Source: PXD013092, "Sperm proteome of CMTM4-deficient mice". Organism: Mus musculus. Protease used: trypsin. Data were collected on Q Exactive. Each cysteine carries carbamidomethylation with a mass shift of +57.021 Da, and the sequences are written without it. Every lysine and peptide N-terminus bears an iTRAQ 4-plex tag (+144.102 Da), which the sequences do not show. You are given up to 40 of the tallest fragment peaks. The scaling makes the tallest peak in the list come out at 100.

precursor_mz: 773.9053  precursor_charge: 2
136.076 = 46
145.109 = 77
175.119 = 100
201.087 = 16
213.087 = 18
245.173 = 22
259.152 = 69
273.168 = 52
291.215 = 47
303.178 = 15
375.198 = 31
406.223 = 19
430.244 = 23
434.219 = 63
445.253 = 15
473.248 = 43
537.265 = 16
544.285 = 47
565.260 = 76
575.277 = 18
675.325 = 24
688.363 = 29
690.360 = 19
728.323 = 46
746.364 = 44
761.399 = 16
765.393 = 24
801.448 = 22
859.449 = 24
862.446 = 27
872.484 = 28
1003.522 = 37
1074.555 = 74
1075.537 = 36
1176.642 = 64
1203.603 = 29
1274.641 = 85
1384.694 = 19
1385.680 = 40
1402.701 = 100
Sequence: QAEAMALLAEAER
ID confidence: very high
Not ruled out: -
Error: +1.1 ppm; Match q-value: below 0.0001; Protein: Alpha-soluble NSF attachment protein (Napa, Q9DB05); Position in protein: 7-19; Order not shown by the fragments: A9-E10, A11-E12
Peak labels:
136.076 = 46 <?>
145.109 = 77 <tag ion>
175.119 = 100 <y1>
201.087 = 16 <AE internal>
213.087 = 18 <?>
245.173 = 22 <a1>
259.152 = 69 <?>
273.168 = 52 <b1>
291.215 = 47 <?>
303.178 = 15 <?>
375.198 = 31 <y3>
406.223 = 19 <?>
430.244 = 23 <?>
434.219 = 63 <?>
445.253 = 15 <a3>
473.248 = 43 <b3>
537.265 = 16 <?>
544.285 = 47 <b4>
565.260 = 76 <?>
575.277 = 18 <y5>
675.325 = 24 <b5>
688.363 = 29 <y6>
690.360 = 19 <?>
728.323 = 46 <?>
746.364 = 44 <b6>
761.399 = 16 <?>
765.393 = 24 <p-NH3²⁺>
801.448 = 22 <y7>
859.449 = 24 <b7>
862.446 = 27 <?>
872.484 = 28 <y8>
1003.522 = 37 <y9>
1074.555 = 74 <y10>
1075.537 = 36 <?>
1176.642 = 64 <?>
1203.603 = 29 <y11>
1274.641 = 85 <y12>
1384.694 = 19 <?>
1385.680 = 40 <?>
1402.701 = 100 <?>